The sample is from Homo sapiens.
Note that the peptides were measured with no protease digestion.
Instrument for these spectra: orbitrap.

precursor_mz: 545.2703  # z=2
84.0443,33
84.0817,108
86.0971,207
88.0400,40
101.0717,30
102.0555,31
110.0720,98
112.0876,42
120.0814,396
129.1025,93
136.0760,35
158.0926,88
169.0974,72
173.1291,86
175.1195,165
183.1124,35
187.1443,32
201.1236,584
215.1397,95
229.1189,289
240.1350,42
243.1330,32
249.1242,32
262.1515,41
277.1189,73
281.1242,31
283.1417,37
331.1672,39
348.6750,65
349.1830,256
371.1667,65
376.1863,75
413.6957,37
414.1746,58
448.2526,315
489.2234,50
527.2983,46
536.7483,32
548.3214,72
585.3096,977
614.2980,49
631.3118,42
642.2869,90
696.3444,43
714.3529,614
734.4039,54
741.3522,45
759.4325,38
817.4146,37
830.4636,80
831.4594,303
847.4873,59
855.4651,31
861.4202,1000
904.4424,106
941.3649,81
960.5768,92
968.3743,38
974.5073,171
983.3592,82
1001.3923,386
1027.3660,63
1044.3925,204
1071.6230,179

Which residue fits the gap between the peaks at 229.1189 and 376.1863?
Spacing 147.0674 -> phenylalanine (F), residue mass 147.0684.

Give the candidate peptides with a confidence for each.
DLFEHVSSR
Estimated confidence: almost certain
Alternative assignments: nothing close

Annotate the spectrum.
175.1195: y1 | 262.1515: y2 | 349.1830: y3 | 448.2526: y4 | 585.3096: y5 | 714.3529: y6 | 861.4202: y7 | 974.5073: y8 | 229.1189: b2 | 376.1863: b3 | 642.2869: b5 | 741.3522: b6 | 158.0926: y1-NH3 | 331.1672: y3-H2O | 696.3444: y6-H2O | 348.6750: y6-H2O^2 | 88.0400: a1 | 201.1236: a2 | 249.1242: internal FE-CO | 277.1189: internal FE | 414.1746: internal FEH | 84.0443: E-H2O immonium | 86.0971: L/I immonium | 102.0555: E immonium | 110.0720: H immonium | 112.0876: R-NH3 immonium | 120.0814: F immonium

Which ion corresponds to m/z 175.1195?
Ion y1 is the peak at m/z 175.1195: the last residue (R), charge 1+.

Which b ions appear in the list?
b2, b3, b5 and b6.

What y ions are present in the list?
y1, y2, y3, y4, y5, y6, y7 and y8.

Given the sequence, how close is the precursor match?
We calculate m/z 545.2698, so the error is +0.9 ppm.